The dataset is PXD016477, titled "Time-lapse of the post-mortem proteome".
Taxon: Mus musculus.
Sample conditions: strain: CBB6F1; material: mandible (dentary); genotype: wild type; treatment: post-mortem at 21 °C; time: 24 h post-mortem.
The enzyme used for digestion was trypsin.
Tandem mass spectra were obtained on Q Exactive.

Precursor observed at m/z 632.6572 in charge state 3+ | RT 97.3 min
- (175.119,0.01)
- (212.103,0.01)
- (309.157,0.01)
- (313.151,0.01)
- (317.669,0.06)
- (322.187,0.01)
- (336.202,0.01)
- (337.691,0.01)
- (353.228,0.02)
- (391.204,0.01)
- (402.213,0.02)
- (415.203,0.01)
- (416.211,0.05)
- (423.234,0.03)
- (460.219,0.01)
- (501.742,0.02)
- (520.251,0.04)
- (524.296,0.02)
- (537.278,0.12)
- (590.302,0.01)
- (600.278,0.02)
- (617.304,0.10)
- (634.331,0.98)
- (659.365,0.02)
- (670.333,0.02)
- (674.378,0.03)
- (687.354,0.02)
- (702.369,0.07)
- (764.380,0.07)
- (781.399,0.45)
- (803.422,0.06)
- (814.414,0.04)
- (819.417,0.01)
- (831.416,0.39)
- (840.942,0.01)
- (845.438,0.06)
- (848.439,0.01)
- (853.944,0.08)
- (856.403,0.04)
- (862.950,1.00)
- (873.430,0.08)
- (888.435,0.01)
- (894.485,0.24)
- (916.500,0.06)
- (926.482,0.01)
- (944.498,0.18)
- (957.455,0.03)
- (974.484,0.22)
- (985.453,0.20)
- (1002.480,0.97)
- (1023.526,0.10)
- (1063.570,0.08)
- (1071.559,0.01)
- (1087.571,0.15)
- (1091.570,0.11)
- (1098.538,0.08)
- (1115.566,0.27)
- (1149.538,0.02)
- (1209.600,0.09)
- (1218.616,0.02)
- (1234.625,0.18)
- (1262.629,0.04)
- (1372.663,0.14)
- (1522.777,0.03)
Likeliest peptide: GNPVRYWEIFPNTFR
Estimated probability: 0.99
Lower-ranked matches: none in contention
Elemental formula: C90H126N24O22
Precursor mass error: +1.0 ppm
Matched intensity: 86%
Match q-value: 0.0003
Protein's organism: Mus musculus
Stretches of unproven order: G1-N2, V4-R5
Assignments: [(175.12, "y1"), (322.19, "y2"), (423.23, "y3"), (537.28, "y4"), (634.33, "y5"), (317.67, "y5++"), (781.40, "y6"), (391.20, "y6++"), (894.49, "y7"), (1023.53, "y8"), (1209.60, "y9"), (1372.66, "y10"), (814.41, "y12++"), (862.95, "y13++"), (524.30, "b5"), (687.35, "b6"), (873.43, "b7"), (1002.48, "b8"), (501.74, "b8++"), (1115.57, "b9"), (1262.63, "b10"), (520.25, "y4-NH3"), (617.30, "y5-NH3"), (309.16, "y5-NH3++"), (764.38, "y6-NH3"), (853.94, "y13-H2O++"), (670.33, "b6-NH3"), (856.40, "b7-NH3"), (985.45, "b8-NH3"), (1098.54, "b9-NH3"), (659.37, "a6"), (845.44, "a7"), (974.48, "a8"), (1087.57, "a9"), (212.10, "internal-NP"), (313.15, "internal-PNT"), (353.23, "internal-PVR"), (460.22, "internal-FPNT"), (702.37, "internal-PVRYW"), (831.42, "internal-PVRYWE")]